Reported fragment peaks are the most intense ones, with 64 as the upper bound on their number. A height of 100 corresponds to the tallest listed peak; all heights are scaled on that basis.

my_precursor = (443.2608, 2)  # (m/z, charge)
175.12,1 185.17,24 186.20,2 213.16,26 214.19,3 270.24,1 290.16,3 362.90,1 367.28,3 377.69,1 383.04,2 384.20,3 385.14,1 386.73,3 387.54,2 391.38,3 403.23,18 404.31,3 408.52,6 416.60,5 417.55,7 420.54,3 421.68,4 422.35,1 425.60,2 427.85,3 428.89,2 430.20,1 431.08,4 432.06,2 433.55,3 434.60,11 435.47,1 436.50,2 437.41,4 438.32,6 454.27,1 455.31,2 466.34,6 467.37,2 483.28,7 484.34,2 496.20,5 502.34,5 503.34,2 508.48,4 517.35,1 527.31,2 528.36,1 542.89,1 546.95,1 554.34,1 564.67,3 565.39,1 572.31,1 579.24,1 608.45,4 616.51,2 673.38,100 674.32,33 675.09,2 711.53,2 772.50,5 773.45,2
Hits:
- IVGNVIDR, 50%
- IVGNVLDR, 50%
These differ only by I and L, which have the same mass.
Fragment annotation (first sequence):
y2 +DR	290.16
y3 +I	403.23
y4 +V	502.34
y6 +GN	673.38
y7 +V	772.50
y7++	386.73
b2 +IV	213.16
b4 +GN	384.20
b5 +V	483.28
b4-NH3	367.28
b5-NH3	466.34
a2	185.17
parent-H2O++	434.60
y3 isotope	404.31
b5-NH3 isotope	467.37
y4 isotope	503.34
y6 isotope	674.32
y7 isotope	773.45

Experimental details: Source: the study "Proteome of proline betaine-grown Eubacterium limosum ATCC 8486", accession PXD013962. Sample: Eubacterium limosum. Anaerobic cultures harvested at OD600 0.45; cryogrinding, RIPA and urea/thiourea lysis, TCA precipitation, trypsin digestion; 2D LC (high-pH C18, 8 fractions, then low-pH C18) on Orbitrap Fusion with CID/ETD ion-trap MS2. The proteins underwent trypsin digestion. Tandem mass spectra were obtained on Orbitrap Fusion. Fragment tolerance: 0.5 m/z.